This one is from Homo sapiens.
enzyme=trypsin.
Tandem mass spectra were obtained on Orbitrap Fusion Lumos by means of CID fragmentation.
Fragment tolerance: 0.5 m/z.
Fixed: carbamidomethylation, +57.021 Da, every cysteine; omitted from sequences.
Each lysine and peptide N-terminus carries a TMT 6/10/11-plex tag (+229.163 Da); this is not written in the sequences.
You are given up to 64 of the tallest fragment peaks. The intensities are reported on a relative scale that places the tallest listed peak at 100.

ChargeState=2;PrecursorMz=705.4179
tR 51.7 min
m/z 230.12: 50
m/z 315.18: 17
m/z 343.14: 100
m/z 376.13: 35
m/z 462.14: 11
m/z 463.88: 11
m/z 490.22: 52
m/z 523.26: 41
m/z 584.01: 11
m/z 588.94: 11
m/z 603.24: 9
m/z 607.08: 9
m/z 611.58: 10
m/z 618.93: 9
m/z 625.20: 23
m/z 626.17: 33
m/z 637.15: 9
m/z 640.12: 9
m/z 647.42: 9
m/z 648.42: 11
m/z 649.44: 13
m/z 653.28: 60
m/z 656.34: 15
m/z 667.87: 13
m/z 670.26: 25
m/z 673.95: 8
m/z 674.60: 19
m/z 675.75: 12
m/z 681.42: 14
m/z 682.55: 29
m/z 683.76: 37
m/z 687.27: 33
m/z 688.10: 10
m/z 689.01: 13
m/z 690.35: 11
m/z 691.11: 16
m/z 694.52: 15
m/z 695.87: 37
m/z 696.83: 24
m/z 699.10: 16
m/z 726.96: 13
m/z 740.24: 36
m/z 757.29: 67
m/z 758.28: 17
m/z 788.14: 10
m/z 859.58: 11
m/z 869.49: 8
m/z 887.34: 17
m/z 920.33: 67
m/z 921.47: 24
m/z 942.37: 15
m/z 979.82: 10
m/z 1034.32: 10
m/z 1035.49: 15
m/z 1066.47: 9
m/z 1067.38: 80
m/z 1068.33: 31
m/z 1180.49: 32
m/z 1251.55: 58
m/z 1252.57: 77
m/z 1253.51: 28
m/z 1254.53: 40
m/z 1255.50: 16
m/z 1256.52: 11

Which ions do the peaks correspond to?
376.13 is y1+ +K | 523.26 is y2+ +F | 670.26 is y3+ +F | 757.29 is y4+ +S | 920.33 is y5+ +Y | 1067.38 is y6+ +F | 343.14 is b1+ +L | 490.22 is b2+ +F | 653.28 is b3+ +Y | 740.24 is b4+ +S | 887.34 is b5+ +F | 1034.32 is b6+ +F | 315.18 is a1+ | 462.14 is a2+ | 625.20 is a3+ | 758.28 is y4+ iso1 | 921.47 is y5+ iso1 | 1068.33 is y6+ iso1

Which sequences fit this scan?
LFYSFFK
ID confidence: near certain
Runners-up: none close

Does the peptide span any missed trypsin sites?
No missed cleavages.